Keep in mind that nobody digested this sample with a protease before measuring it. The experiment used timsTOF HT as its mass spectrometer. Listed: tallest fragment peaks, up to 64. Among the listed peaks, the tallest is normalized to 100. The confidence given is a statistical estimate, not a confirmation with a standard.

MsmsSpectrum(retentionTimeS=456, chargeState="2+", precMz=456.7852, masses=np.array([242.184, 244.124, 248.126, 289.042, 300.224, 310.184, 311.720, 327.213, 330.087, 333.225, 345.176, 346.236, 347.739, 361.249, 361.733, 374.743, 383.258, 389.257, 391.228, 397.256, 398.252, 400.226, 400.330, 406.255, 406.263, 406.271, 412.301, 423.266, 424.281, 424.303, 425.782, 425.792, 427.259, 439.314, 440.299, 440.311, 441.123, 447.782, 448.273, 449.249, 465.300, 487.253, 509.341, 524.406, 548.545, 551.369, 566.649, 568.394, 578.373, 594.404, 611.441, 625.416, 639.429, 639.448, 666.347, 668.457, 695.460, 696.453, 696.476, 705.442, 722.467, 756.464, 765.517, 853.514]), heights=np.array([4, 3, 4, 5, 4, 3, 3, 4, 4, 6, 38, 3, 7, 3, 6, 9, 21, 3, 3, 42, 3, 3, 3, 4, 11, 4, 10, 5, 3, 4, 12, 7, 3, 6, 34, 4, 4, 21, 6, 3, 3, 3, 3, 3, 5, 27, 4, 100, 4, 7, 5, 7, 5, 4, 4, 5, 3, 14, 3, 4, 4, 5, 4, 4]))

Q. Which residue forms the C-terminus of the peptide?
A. Threonine (T)

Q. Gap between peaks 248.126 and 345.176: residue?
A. Spacing 97.050 -> proline (P), residue mass 97.053.

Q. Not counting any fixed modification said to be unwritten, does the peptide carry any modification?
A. Nope.

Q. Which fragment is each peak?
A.
  242.184 int(IK)
  248.126 y_3
  310.184 b_3-NH3
  327.213 b_3
  333.225 b_6²⁺
  345.176 y_4
  361.733 b_7²⁺
  397.256 b_8²⁺
  412.301 a_4
  423.266 b_4-NH3
  440.299 b_4
  447.782 precursor-H2O²⁺
  448.273 precursor-NH3²⁺
  551.369 b_5-NH3
  568.394 b_5
  705.442 b_7-NH3
  722.467 b_7
  756.464 y_8

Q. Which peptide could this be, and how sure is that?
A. RGIIKPGAT
Probability: 0.99

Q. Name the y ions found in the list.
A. y3, y4 and y8.

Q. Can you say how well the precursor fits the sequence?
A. The calculated value is m/z 456.7849, and the resulting error is +0.7 ppm.

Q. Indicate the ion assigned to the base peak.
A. m/z 568.394 represents b_5, namely the first 5 residues (RGIIK), charge 1+.